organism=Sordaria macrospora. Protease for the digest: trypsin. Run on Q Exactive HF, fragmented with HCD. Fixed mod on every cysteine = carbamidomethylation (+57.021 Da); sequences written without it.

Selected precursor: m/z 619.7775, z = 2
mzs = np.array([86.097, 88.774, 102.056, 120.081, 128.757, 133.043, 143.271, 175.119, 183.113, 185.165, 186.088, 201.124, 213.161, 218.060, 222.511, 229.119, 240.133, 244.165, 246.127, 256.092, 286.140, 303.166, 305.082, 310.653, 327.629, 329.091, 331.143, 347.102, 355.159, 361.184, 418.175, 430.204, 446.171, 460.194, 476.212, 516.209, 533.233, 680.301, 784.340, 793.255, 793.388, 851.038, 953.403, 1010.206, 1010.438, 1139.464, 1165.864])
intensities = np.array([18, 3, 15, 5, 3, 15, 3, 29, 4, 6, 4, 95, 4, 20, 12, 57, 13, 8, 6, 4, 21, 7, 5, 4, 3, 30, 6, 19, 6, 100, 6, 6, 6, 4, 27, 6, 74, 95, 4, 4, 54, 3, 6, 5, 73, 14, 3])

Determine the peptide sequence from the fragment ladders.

The precursor has m/z 619.7775 and charge 2+, which gives a neutral mass of 1237.540 Da.

y ladder, starting at 19.018 for water plus a proton, read from the C-terminus:
y1 175.119: +156.101 = R
y 361.184: +186.065 = a mass that would fit W, or A + D, or E + G
y 476.212: +115.028 = possibly D
y 533.233: +57.021 = G
y 680.301: +147.068 = F
y 793.388: +113.087 = L/I
y 1010.438: +217.050 = a mass that would fit C(+57.02) + G
Subtract the last y ion from the whole peptide (MH+): 228.11 = a mass that would fit D + L/I, or E + V, or M + P

In the b series, reading runs from the N-terminus and begins at a proton (1.007):
b2 229.119: +228.112 = a mass that would fit D + L/I, or E + V, or M + P
b3 286.140: +57.021 = G
b4 446.171: +160.031 = C(+57.02)

The steps fix [228.112]GCLFG[115.028][186.065]R, where a mass stands for residues that they leave open. Mass does not tell L from I, so L stands for either.

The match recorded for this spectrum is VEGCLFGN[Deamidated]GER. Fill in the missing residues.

VE accounts for the 228.112 gap (calc. 228.111).
N[Deamidated] accounts for the 115.028 gap (calc. 115.027).
GE accounts for the 186.065 gap (calc. 186.064).
The whole peptide comes to 1237.540 Da, against 1237.540 measured.

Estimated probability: 0.99
Peak assignments: y1+ 175.12, y3+ 361.18, y4+ 476.21, y5+ 533.23, y6+ 680.30, y7+ 793.39, y9+ 1010.44, b2+ 229.12, b3+ 286.14, b4+ 446.17, y5-NH3+ 516.21, a2+ 201.12, a4+ 418.18, internal GC 218.06, internal EGC-H2O 329.09, internal GCL 331.14, internal EGC 347.10, Imm-L/I 86.10, Imm-E 102.06, Imm-F 120.08, Imm-C(cam) 133.04